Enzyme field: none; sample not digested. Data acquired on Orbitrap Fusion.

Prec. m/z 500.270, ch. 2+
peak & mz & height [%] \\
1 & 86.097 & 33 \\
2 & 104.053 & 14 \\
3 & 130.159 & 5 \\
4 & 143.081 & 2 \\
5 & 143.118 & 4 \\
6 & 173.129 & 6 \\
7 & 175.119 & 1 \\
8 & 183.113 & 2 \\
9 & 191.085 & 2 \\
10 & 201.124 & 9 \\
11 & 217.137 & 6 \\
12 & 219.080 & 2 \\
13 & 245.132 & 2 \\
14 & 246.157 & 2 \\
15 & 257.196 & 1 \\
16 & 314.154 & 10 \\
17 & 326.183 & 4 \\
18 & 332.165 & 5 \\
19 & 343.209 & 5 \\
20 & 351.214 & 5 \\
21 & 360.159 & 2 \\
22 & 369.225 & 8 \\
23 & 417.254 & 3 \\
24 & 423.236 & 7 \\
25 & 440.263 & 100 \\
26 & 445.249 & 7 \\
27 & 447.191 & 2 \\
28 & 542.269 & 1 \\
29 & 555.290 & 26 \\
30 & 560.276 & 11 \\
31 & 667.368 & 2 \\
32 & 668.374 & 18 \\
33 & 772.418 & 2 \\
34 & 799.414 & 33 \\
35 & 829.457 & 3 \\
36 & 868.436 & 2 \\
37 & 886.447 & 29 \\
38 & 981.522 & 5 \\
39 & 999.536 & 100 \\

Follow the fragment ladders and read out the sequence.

The precursor at m/z 500.270 with charge 2+ has a neutral mass of 998.525 Da.

y-ion ladder, read starting at the C-terminus, from H2O plus a proton (19.018):
y2 246.157: +227.139 = a gap (could be A + R, or L/I + N, or Q + V, in either order)
y3 343.209: +97.052 = P
y4 440.263: +97.054 = P
y5 555.290: +115.027 = D
y6 668.374: +113.084 = L/I
y7 799.414: +131.040 = M
y8 886.447: +87.033 = S
Beyond the last y ion, up to the whole peptide (MH+): 113.09 = L/I

Reading the b ions from the N-terminus, with a proton (1.007) as the start:
b2 201.124: +200.117 = a gap (could be L/I + S, or T + V, in either order)
b3 332.165: +131.041 = M
b4 445.249: +113.084 = L/I
b5 560.276: +115.027 = D

Sequence with mass gaps: LSMLDPP(227.139 Da). Each L may be isoleucine.

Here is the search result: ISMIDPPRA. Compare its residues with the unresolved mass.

The gap of 227.139 is RA, calculated 227.138.
Its calculated mass is 998.522 Da, and the precursor gives 998.525.

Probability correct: 0.99
Assigned peaks:
* 86.097 = imm L/I
* 104.053 = imm M
* 173.129 = a2+
* 183.113 = b2-H2O+
* 191.085 = int(SM-CO)
* 201.124 = b2+
* 217.137 = int(MI-CO)
* 219.080 = int(SM)
* 245.132 = int(MI)
* 246.157 = y2+
* 314.154 = b3-H2O+
* 326.183 = y3-NH3+
* 332.165 = b3+
* 343.209 = y3+
* 351.214 = int(PPR)
* 360.159 = int(MID)
* 417.254 = a4+
* 423.236 = y4-NH3+
* 440.263 = y4+
* 445.249 = b4+
* 447.191 = int(SMID)
* 542.269 = b5-H2O+
* 555.290 = y5+
* 560.276 = b5+
* 668.374 = y6+
* 799.414 = y7+
* 868.436 = y8-H2O+
* 886.447 = y8+
* 999.536 = precursor+